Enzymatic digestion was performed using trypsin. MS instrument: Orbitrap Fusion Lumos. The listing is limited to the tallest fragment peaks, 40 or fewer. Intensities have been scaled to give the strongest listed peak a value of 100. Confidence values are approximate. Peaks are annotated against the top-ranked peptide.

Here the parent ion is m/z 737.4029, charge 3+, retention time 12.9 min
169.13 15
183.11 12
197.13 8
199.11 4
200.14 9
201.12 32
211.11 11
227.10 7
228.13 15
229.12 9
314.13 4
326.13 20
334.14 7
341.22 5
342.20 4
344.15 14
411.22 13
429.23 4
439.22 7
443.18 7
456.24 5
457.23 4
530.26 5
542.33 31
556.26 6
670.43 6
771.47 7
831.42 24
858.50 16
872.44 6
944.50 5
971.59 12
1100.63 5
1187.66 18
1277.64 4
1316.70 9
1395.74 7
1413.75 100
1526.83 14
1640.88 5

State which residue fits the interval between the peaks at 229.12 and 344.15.
The gap comes to 115.03. The residue that fits is aspartate (D), residue mass 115.03.

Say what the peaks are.
- y5, 542.33
- y6, 670.43
- y7, 771.47
- y8, 858.50
- y9, 971.59
- y10, 1100.63
- y11, 1187.66
- y12, 1316.70
- y13, 1413.75
- y14, 1526.83
- y15, 1640.88
- b2, 229.12
- b3, 344.15
- b4, 457.23
- y13-H2O, 1395.74
- b2-H2O, 211.11
- b3-H2O, 326.13
- b4-H2O, 439.22
- a2, 201.12
- a4, 429.23
- int. PE-CO, 199.11
- int. LN-CO, 200.14
- int. PE, 227.10
- int. LN, 228.13
- int. PES, 314.13
- int. ILN, 341.22
- int. DIL, 342.20
- int. PESE, 443.18
- int. DILN, 456.24
- int. PESEL, 556.26

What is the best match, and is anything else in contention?
EVDILNLPESELSTKPGLQK, probability 99%

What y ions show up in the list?
y5, y6, y7, y8, y9, y10, y11, y12, y13, y14 and y15.

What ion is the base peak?
At m/z 1413.75: y13, corresponding to the last 13 residues (PESELSTKPGLQK), charge 1+.